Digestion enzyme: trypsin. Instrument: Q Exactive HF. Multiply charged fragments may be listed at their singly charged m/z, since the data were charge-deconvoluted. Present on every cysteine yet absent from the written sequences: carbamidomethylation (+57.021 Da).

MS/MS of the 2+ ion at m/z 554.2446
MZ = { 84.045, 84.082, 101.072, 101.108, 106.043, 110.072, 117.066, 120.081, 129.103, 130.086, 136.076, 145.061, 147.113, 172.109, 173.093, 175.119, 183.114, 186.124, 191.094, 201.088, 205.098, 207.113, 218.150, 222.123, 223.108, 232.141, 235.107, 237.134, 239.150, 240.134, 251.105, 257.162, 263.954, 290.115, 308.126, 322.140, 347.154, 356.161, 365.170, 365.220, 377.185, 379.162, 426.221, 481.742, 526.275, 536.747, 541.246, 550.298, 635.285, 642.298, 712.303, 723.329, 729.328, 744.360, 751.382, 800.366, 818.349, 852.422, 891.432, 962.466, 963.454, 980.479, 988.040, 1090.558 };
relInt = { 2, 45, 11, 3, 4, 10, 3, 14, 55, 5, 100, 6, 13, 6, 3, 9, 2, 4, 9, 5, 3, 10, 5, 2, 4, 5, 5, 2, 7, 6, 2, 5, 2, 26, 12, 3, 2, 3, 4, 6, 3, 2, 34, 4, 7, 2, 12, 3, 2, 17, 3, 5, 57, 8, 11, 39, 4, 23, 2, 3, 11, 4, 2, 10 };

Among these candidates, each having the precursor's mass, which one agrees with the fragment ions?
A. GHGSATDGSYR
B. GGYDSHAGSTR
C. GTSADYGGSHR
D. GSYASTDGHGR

D = GSYASTDGHGR.

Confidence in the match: 0.99
Peak annotations: 175.119: y1; 232.141: y2; 426.221: y4; 541.246: y5; 642.298: y6; 729.328: y7; 365.170: y7++; 800.366: y8; 145.061: b2; 308.126: b3; 379.162: b4; 712.303: y7-NH3; 356.161: y7-H2O++; 290.115: b3-H2O; 117.066: a2; 207.113: int YA-CO; 223.108: int SY-CO; 235.107: int YA; 251.105: int SY; 322.140: int SYA; 110.072: Imm-H; 136.076: Imm-Y